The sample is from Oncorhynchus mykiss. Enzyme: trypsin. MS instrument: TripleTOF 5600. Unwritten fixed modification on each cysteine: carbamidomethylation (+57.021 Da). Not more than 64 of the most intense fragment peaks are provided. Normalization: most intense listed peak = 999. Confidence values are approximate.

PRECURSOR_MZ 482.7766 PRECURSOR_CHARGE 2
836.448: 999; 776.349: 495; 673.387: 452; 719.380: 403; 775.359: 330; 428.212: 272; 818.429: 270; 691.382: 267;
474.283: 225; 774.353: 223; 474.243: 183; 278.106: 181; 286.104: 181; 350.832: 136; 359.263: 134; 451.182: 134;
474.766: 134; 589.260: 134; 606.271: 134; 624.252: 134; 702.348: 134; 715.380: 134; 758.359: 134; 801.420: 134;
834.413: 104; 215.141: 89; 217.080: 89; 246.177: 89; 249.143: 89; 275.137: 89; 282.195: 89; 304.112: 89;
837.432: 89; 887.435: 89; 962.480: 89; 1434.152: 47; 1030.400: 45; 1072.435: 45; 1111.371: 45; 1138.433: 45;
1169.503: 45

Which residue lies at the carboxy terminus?
Lysine, written K.

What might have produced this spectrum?
KYNAELVK, probability 95%

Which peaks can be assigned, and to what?
y_2 246.177
b_2-NH3 275.137
y_3 359.263
internal NAEL 428.212
b_5-NH3 589.260
y_6 673.387
b_6-NH3 702.348
b_6 719.380
b_7-NH3 801.420
b_7 818.429
y_7 836.448